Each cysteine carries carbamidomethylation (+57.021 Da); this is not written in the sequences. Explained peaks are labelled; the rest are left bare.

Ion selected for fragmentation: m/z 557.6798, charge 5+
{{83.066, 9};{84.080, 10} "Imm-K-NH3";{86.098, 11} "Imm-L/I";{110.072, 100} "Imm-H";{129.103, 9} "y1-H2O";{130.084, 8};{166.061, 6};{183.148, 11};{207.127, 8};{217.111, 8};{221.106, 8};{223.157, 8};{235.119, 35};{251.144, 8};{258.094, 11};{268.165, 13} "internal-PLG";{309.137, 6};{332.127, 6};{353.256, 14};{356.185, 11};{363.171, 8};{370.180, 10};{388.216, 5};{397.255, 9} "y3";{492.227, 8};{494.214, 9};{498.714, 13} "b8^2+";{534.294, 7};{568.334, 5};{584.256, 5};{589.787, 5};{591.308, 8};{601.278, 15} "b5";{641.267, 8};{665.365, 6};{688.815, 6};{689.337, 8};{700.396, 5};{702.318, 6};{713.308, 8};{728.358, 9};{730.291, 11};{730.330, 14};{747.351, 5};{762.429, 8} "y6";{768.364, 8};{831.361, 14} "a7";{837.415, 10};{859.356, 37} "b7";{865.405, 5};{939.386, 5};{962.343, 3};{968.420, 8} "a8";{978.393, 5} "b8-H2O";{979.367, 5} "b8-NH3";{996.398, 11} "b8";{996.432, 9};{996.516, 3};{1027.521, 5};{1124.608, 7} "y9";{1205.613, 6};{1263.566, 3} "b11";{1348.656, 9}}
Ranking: {"NNRTDEEHPLGIFHPHQEVHHIK": "probable"}
Mods: none | Chemical formula: C122H182N40O36 | Precursor error: -0.5 ppm | Bonds covered: 7 of 22 | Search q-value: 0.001 | Source protein: Galactose-1-phosphate uridylyltransferase (galT, P39575) | Taxon: Bacillus subtilis | Measured neutral mass: 2783.363 Da | Residues whose order the peaks leave open: N1-D5, P9-G11, I12-H14, P15-Q17, E18-H20, H21-K23

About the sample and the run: Sample from Bacillus subtilis. Recorded for this sample: extract: phosphopeptide enrichment. Cleaved with trypsin. Spectra were acquired on TripleTOF 5600.